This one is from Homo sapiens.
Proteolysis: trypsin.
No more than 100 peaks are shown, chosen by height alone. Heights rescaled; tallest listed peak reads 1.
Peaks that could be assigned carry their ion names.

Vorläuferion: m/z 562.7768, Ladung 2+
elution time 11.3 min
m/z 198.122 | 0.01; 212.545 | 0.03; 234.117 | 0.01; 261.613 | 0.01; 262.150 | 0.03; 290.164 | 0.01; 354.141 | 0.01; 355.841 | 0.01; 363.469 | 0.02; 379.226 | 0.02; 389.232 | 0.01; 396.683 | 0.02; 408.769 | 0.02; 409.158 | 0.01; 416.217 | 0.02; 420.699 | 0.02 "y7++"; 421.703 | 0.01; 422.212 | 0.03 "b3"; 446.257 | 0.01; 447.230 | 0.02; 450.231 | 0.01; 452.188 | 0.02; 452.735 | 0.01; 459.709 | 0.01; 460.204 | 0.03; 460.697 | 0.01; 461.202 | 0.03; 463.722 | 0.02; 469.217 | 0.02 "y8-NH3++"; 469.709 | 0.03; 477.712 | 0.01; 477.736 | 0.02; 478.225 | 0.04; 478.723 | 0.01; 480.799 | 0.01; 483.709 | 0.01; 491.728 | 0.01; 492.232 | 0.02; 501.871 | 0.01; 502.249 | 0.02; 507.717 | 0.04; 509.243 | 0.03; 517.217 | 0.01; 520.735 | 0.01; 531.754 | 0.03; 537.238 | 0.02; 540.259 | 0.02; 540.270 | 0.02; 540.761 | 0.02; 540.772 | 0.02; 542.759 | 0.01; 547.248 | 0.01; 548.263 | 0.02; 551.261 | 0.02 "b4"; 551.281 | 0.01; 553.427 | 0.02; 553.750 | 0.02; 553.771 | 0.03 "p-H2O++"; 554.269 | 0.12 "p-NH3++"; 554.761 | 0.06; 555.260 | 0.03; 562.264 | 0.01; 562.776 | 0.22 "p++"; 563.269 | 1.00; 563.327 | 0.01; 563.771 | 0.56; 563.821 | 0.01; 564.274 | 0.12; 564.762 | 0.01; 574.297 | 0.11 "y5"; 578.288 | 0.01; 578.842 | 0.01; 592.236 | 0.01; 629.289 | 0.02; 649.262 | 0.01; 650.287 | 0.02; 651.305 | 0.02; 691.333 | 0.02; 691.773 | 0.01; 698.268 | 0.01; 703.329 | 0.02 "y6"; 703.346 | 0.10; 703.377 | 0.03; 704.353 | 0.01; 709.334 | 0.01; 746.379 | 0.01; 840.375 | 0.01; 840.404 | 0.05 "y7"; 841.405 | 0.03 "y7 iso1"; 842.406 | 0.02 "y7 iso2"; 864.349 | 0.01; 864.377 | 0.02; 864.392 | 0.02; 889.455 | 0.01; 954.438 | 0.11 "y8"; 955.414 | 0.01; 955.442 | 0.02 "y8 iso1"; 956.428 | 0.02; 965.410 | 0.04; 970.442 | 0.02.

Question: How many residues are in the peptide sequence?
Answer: Number of residues: 9.

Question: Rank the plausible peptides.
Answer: (cam)-INHEGEVNR, good

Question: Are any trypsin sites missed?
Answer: Missed sites: 0.

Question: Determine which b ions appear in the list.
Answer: b3 and b4.

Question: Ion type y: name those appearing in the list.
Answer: y5, y6, y7 and y8.

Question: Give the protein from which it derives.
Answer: Histone-binding protein RBBP4 (RBBP4, Q09028), residues 121 to 129 (other genes whose proteins hold it: 1).